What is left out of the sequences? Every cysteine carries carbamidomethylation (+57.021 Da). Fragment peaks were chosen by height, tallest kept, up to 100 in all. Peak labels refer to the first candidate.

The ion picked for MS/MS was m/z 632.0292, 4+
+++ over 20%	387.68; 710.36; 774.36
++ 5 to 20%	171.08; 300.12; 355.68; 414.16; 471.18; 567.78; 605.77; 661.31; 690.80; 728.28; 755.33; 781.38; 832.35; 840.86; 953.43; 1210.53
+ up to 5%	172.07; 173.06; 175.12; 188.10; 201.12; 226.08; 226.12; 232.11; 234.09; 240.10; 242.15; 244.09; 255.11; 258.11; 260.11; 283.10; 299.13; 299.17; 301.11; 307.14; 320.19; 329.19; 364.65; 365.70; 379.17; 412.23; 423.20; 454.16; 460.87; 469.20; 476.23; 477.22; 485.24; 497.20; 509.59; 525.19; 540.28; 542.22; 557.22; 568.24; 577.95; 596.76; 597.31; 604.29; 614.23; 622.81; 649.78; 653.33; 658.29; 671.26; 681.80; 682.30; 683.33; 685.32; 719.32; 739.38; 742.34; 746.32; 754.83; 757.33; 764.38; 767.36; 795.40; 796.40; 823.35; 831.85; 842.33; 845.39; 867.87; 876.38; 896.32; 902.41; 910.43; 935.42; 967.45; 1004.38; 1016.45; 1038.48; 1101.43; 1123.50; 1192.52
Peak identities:
y1: 175.12
y3: 329.19
y4: 476.23
y5: 604.29
y6: 661.31
y7: 774.36
y7²⁺: 387.68
y8: 845.39
y8²⁺: 423.20
y9: 902.41
y10: 1016.45
y13²⁺: 658.29
y23³⁺: 742.34
b2: 173.06
b3: 244.09
b4: 301.11
b5: 414.16
b7: 542.22
b9: 767.36
b11: 953.43
b11²⁺: 477.22
b13: 1123.50
b14: 1210.53
b14²⁺: 605.77
b16²⁺: 690.80
b17²⁺: 755.33
b19²⁺: 840.86
b20²⁺: 876.38
y4-CH4SO: 412.23
y5-CH4SO: 540.28
y6-CH4SO: 597.31
y7-CH4SO: 710.36
y7-NH3: 757.33
y7-CH4SO²⁺: 355.68
y7-NH3²⁺: 379.17
y13-NH3²⁺: 649.78
b3-H2O: 226.08
b4-H2O: 283.10
b11-H2O: 935.42
b14-H2O: 1192.52
b14-H2O²⁺: 596.76
b16-H2O²⁺: 681.80
b16-NH3²⁺: 682.30
b17-H2O²⁺: 746.32
b19-H2O²⁺: 831.85
b19-NH3²⁺: 832.35
b20-NH3²⁺: 867.87
internal-GP[+15.9949]: 171.08
internal-NG: 172.07
internal-AGP: 226.12
internal-P[+15.9949]GS-H2O: 240.10
internal-P[+15.9949]GS: 258.11
internal-P[+15.9949]GQ: 299.13
internal-GEP[+15.9949]: 300.12
internal-P[+15.9949]GENG: 471.18
internal-P[+15.9949]GSP[+15.9949]GE: 557.22
Top hit: GDAGP[+15.9949]AGPKGEP[+15.9949]GSP[+15.9949]GENGAP[+15.9949]GQM[+15.9949]GPR
Posterior probability: 65%
Precursor neutral mass: 2524.088 Da

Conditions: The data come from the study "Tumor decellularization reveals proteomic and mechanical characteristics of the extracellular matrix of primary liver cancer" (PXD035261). Sample organism: Homo sapiens. Proteolysis was carried out with trypsin. For these measurements the instrument was Orbitrap Fusion Lumos and fragmentation was done by HCD.